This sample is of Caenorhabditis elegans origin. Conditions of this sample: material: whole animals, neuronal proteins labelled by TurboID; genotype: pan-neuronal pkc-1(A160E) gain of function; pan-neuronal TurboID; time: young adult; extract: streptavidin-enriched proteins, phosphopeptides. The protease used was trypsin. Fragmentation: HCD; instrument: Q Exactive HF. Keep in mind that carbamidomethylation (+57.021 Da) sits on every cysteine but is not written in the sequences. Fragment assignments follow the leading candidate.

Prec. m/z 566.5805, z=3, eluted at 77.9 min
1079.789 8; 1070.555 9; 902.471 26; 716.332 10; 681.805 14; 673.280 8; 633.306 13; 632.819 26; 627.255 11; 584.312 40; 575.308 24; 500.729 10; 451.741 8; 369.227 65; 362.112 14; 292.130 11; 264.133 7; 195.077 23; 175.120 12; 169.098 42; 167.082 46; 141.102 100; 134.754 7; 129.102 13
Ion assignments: a2+ 141.102 | b2+ 169.098 | y1+ 175.120 | PPS(ph) internal 362.112 | y3+ 369.227 | y8-H3PO4++ 451.741 | y8++ 500.729 | y5-H3PO4+ 575.308 | y11-H3PO4++ 584.312 | b6+ 627.255 | y11++ 633.306 | y5+ 673.280 | y13-H3PO4++ 716.332 | y8-H3PO4+ 902.471 | y10-H3PO4+ 1070.555
Possible identities: {"APPS(ph)PPAPVMHS(ph)PPR": "99%"}
Calculated monoisotopic mass: 1696.7198 Da | Error: -0.1 ppm | Matched intensity: 72% | Backbone bonds with an ion: 7 of 14 | Species: Caenorhabditis elegans | Observed mass: 1696.720 Da | Order taken from the database: A1-P2, P3-S4, P8-M10, H11-S12